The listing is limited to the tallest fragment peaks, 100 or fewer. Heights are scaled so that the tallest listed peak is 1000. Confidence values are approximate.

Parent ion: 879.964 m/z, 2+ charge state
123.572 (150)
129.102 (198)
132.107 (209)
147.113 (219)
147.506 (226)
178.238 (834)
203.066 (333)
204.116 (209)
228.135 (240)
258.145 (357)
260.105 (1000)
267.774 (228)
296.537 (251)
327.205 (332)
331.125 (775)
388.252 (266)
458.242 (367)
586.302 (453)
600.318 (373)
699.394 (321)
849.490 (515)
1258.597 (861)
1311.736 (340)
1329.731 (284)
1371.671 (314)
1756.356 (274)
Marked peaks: y1 +K (147.113); y3 +LQ (388.252); y11 (1329.731); b2 +SD (203.066); b3 +Q (331.125); b11 (1258.597); b12 +I (1371.671); y1-H2O (129.102); y2-NH3 (258.145); y11-H2O (1311.736)
Candidates, best first:
- SDQVEDSIRVEILQK (fairly high)
Modified residues: none
Molecular formula: C74H127N21O28
Calculated mass: 1757.9159 Da
Share of listed intensity explained: 40%
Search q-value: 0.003
From protein: Myb-binding protein 1A-like protein (LOC113502868, A0A7E5WJ99)
Neutral mass: 1757.913 Da

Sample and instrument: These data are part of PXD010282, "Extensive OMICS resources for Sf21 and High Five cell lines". Organisms in this study: Spodoptera frugiperda and Trichoplusia ni. Sample conditions: strain: High Five; material: cells; extract: tryptic peptides, high pH reversed-phase prefractionated; method: MaxQuant Andromeda peak list, HCD FTMS. Enzyme: trypsin. Fragments with a clear isotope pattern were recalculated as singly charged ions.